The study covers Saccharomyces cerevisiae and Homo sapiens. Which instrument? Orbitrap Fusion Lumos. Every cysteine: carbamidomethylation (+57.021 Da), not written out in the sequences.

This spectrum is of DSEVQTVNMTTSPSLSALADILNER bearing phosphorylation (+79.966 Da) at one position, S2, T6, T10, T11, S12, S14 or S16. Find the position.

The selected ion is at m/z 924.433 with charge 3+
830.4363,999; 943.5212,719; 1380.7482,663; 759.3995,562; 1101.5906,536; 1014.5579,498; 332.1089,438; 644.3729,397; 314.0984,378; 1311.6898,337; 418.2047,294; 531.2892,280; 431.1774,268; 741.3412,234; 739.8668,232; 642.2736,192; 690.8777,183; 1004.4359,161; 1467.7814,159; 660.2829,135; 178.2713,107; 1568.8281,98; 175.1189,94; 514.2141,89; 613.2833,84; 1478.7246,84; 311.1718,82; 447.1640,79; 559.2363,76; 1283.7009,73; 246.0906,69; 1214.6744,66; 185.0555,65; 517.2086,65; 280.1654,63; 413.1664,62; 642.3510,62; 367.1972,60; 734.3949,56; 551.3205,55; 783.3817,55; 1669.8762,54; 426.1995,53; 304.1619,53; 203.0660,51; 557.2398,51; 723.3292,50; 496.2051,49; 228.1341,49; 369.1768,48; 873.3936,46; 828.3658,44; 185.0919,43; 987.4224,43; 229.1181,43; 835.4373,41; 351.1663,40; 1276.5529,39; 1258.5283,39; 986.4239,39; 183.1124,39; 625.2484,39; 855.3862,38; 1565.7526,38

S14 is the site: DSEVQTVNMTTSPS[Phospho]LSALADILNER. With the modification on S14 there is a fit to y13 2+ at 739.8668 and y13 at 1478.7246; with it on S12 there is not. There is a fit between y10 at 1101.5906 and y11 at 1214.6744 and S14, and none between y10 at 1101.5906 and y11 at 1214.6744 and S16. Evidence: y13 2+ at 739.8668, y14 2+ at 783.3817 and y13 at 1478.7246. Fits S14. Does not fit T11.

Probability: 0.99
Labelled peaks: {"y1": 175.1189, "b2-H2O": 185.0555, "internal SP": 185.0919, "b2": 203.0660, "internal VQ": 228.1341, "internal EV": 229.1181, "internal NM": 246.0906, "y2": 304.1619, "b3-H2O": 314.0984, "b3": 332.1089, "b4-H2O": 413.1664, "y3": 418.2047, "b4": 431.1774, "y4": 531.2892, "b5": 559.2363, "b6-H2O": 642.2736, "y12-H3PO4 2+": 642.3510, "y5": 644.3729, "b6": 660.2829, "y13-H3PO4 2+": 690.8777, "y14-H3PO4 2+": 734.3949, "y13 2+": 739.8668, "b7-H2O": 741.3412, "y6": 759.3995, "y14 2+": 783.3817, "y7": 830.4363, "y16-H3PO4 2+": 835.4373, "b8-H2O": 855.3862, "b8": 873.3936, "y8": 943.5212, "b9-H2O": 986.4239, "b9-H2O isotope": 987.4224, "b9": 1004.4359, "y9": 1014.5579, "y10": 1101.5906, "y11": 1214.6744, "y12-H3PO4": 1283.7009, "y13-H3PO4": 1380.7482, "y14-H3PO4": 1467.7814, "y13": 1478.7246, "y14": 1565.7526, "y15-H3PO4": 1568.8281, "y16-H3PO4": 1669.8762}